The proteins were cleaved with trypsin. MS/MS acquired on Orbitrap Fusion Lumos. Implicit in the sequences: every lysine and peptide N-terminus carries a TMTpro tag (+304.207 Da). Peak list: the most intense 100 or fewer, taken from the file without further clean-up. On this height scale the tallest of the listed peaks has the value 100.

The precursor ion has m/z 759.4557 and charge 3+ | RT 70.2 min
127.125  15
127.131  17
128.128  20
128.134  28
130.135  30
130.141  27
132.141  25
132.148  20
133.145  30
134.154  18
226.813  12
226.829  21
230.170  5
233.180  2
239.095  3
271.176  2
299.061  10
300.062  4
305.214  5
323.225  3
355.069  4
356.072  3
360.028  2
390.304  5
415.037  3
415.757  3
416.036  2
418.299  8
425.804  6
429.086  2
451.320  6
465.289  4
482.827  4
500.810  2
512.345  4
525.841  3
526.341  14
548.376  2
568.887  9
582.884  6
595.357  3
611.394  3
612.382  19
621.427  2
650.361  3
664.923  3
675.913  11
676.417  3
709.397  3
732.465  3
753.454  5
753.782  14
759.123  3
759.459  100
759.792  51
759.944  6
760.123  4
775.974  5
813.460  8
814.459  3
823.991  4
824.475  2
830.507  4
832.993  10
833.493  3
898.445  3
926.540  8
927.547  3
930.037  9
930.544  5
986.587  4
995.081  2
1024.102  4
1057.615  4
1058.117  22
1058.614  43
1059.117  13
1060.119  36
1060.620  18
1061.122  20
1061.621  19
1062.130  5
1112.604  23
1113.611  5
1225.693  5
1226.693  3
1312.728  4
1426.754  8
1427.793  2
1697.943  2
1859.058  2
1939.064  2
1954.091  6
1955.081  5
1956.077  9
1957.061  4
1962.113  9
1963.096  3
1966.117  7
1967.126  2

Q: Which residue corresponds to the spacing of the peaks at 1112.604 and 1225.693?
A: Taking the difference yields 113.089, in agreement with leucine or isoleucine (L/I), residue mass 113.084.

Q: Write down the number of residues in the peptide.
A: Length: 15 residues.

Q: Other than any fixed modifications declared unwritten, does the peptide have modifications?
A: Yes, as follows: deamidation on Q7.

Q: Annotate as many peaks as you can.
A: {"612.382": "y_5", "813.460": "y_7", "926.540": "y_8", "1112.604": "y_10", "1225.693": "y_11", "1312.728": "y_12", "1426.754": "y_13", "1859.058": "y_14", "930.037": "y_14^2", "418.299": "b_1", "425.804": "b_2^2", "482.827": "b_3^2", "526.341": "b_4^2", "582.884": "b_5^2", "611.394": "b_6^2", "675.913": "b_7^2", "732.465": "b_8^2", "775.974": "b_9^2", "832.993": "b_10^2", "995.081": "b_13^2", "271.176": "y_2-NH3", "595.357": "y_5-NH3", "709.397": "y_6-NH3", "823.991": "b_10-H2O^2", "824.475": "b_10-NH3^2", "390.304": "a_1", "753.454": "prec-H2O^3", "753.782": "prec-NH3^3", "759.459": "prec^3", "305.214": "whole tag", "127.125": "reporter ion", "127.131": "reporter ion", "128.128": "reporter ion", "128.134": "reporter ion", "130.135": "reporter ion", "130.141": "reporter ion", "132.141": "reporter ion", "132.148": "reporter ion", "133.145": "reporter ion", "134.154": "reporter ion", "676.417": "b_7^2 iso1", "759.792": "prec^3 iso1", "760.123": "prec^3 iso2", "814.459": "y_7 iso1", "833.493": "b_10^2 iso1", "927.547": "y_8 iso1", "930.544": "y_14^2 iso1", "1113.611": "y_10 iso1", "1226.693": "y_11 iso1"}

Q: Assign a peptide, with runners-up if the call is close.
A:
1) IKNSIGQ(+0.98)LSNPVQIR (almost certain, 99%)

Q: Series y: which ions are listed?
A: y5, y7, y8, y10, y11, y12, y13 and y14.